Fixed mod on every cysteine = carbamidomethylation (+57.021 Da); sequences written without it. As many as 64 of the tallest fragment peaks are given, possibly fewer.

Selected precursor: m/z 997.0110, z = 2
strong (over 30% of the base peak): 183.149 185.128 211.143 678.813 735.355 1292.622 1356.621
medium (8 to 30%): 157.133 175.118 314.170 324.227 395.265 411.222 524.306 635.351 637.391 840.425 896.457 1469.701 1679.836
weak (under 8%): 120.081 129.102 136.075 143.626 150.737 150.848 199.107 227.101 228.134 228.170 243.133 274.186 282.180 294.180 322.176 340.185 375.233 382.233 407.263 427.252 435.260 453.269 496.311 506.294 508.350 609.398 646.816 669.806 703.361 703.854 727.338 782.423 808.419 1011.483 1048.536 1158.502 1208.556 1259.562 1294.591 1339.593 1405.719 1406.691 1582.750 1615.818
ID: ALEPILPTM(ox)DNFPYTVR
Certainty: secure, 99%
Lower-ranked matches: nothing close
Theoretical neutral mass: 1992.0026 Da
Bonds covered: 13 of 16
Residues the ladder does not order: A1-L2, T8-M9, P13-Y14
Identified fragments:
| m/z | ion |
|---|---|
| 120.081 | imm. F |
| 136.075 | imm. Y |
| 157.133 | a2 |
| 175.118 | y1 |
| 183.149 | int(PI-CO) |
| 185.128 | b2 |
| 199.107 | int(PT) |
| 211.143 | int(PI) |
| 227.101 | int(EP) |
| 243.133 | int(LE) |
| 274.186 | y2 |
| 314.170 | b3 |
| 322.176 | int(LEP-H2O) |
| 324.227 | int(PIL) |
| 340.185 | int(LEP) |
| 375.233 | y3 |
| 411.222 | b4 |
| 453.269 | int(LEPI) |
| 496.311 | a5 |
| 506.294 | b5-H2O |
| 524.306 | b5 |
| 609.398 | a6 |
| 635.351 | y5 |
| 637.391 | b6 |
| 646.816 | y11-CH4SO(2+) |
| 669.806 | y11-H2O(2+) |
| 678.813 | y11(2+) |
| 703.361 | y12-CH4SO(2+) |
| 735.355 | y12(2+) |
| 782.423 | y6 |
| 808.419 | y14-CH4SO(2+) |
| 840.425 | y14(2+) |
| 896.457 | y7 |
| 1011.483 | y8 |
| 1259.562 | y10 |
| 1292.622 | y11-CH4SO |
| 1339.593 | y11-NH3 |
| 1356.621 | y11 |
| 1469.701 | y12 |
| 1679.836 | y14 |

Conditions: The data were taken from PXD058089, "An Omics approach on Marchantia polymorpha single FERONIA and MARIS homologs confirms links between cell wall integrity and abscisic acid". In terms of species, the sample is from Marchantia polymorpha. Conditions of this sample: run type: fraction series; material: thallus with rhizoids; pooled conditions: Tak-1, Tak-2, Mpfer-1, Mpmri-1; extract: strong cation exchange fractionation; fraction: SCX fraction 6. The digesting enzyme was trypsin. Spectra were recorded on Q Exactive Plus using HCD fragmentation.